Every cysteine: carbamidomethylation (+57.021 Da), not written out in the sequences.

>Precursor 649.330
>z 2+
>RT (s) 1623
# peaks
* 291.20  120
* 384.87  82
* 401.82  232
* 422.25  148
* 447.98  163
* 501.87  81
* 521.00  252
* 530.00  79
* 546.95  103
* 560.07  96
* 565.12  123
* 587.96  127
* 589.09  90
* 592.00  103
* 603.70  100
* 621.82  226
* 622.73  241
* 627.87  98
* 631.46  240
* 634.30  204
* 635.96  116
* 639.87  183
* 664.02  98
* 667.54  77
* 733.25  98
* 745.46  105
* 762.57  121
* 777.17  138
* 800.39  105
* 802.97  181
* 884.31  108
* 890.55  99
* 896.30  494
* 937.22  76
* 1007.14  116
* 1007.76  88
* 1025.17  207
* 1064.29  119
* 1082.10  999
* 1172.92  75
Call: SQGEYVIVMGSK (prob. 99%)
Modified residues: none
Molecular formula: C56H92N14O19S
Monoisotopic mass: 1296.6384 Da
Share of listed intensity explained: 53%
Bonds covered: 9 of 11
Source protein: Glucose-1-phosphate adenylyltransferase (C8U37_105120, A0A2T5IN24)
Observed mass: 1296.645 Da
Peak assignments:
mz,ion
1082.10,y10
896.30,y8
521.00,y5
401.82,b4
1025.17,y9
634.30,y6
422.25,y4
777.17,b7
565.12,b5
291.20,y3
1064.29,b10
546.95,b5-H2O
664.02,b6
733.25,y7
384.87,b4-NH3

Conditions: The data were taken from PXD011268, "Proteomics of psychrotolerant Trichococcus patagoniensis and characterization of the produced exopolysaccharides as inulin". The sample analysed here came from Trichococcus patagoniensis. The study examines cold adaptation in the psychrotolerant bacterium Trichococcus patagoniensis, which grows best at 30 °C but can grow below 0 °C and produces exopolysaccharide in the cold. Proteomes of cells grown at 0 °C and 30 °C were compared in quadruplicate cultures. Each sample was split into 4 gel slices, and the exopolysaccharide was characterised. Recorded for this sample: strain: DSM 18806T; material: cells; treatment: growth at 0 °C; extract: French press lysate, in-gel tryptic digest; fraction: gel slice c. Digestion protease: trypsin. Note that the data were acquired on LTQ Orbitrap with CID fragmentation. Fragment tolerance: 0.5 m/z.